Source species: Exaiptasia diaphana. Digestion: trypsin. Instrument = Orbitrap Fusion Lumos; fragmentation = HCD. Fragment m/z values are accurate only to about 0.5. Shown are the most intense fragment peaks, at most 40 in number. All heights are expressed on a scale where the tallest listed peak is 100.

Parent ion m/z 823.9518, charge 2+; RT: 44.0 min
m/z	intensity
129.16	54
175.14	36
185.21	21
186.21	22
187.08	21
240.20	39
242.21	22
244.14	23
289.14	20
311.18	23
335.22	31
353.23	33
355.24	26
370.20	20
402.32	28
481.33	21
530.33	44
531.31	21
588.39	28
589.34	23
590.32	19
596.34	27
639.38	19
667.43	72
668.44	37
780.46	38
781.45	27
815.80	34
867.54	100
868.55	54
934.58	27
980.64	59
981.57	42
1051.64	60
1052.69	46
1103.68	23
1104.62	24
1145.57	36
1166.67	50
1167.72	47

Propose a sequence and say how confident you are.
[-17.0265]-QKLQDALSLHQLNR
Confidence in the match: 0.99

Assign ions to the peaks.
175.14: y1
289.14: y2
402.32: y3
530.33: y4
867.54: y7
980.64: y8
1051.64: y9
1166.67: y10
240.20: b2
353.23: b3
481.33: b4
596.34: b5
335.22: b3-H2O
639.38: a6
667.43: y5 or b6
780.46: y6 or b7
815.80: p-NH3^2
868.55: y7 iso1
981.57: y8 iso1
1052.69: y9 iso1